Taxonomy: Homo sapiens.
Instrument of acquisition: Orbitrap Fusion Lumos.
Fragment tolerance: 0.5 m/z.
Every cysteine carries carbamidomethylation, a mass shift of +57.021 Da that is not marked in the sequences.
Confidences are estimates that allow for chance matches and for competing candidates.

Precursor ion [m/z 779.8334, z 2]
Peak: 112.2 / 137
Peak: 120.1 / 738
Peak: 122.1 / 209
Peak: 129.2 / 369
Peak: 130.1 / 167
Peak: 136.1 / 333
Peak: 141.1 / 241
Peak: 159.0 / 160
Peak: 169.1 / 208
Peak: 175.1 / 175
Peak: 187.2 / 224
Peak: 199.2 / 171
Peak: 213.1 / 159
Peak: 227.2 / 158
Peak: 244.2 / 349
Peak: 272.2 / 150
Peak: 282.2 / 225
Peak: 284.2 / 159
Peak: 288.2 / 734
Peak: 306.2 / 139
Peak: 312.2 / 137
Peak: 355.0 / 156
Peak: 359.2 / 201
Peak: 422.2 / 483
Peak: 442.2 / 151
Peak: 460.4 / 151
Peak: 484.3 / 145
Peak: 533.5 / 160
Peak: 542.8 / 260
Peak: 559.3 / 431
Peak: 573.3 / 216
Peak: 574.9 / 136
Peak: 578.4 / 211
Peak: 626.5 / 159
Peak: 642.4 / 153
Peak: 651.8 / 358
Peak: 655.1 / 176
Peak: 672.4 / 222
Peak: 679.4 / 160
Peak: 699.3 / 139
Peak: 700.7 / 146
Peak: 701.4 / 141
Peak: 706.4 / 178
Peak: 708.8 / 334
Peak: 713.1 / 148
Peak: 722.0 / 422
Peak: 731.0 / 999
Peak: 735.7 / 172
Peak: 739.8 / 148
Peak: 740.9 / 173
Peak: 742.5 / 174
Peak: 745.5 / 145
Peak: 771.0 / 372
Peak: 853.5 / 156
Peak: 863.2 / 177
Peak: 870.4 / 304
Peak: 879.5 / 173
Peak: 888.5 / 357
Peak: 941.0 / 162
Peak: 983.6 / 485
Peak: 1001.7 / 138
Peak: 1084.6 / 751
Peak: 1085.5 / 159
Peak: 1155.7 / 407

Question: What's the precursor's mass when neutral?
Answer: Using (m/z − 1.00728) × 2, the mass is 1557.652 Da.

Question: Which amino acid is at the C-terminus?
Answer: The residue is lysine (K).

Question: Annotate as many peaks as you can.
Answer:
ion	m/z
y(3) +CDK	422.2
y(4) +H	559.3
y(5) +L	672.4
y(7) +SE	888.5
y(8) +L	1001.7
b(2) +GT	159.0
b(3) +F	306.2
y(1)-H2O	129.2
y(9)-H3PO4	1084.6
y(10)-H3PO4	1155.7
b(2)-H2O	141.1
b(3)-H2O	288.2
b(4)-H2O	359.2
b(5)-H3PO4	460.4
b(6)-H3PO4	573.3
precursor-H3PO4^2	731.0
precursor-H2O^2	771.0
imm F	120.1
y(9)-H3PO4 isotope	1085.5

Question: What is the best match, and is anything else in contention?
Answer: GTFAT[+79.9663]LSELHCDK
P(correct): 90%
Other possibilities: GTFATLS[+79.9663]ELHCDK (confidence 10%)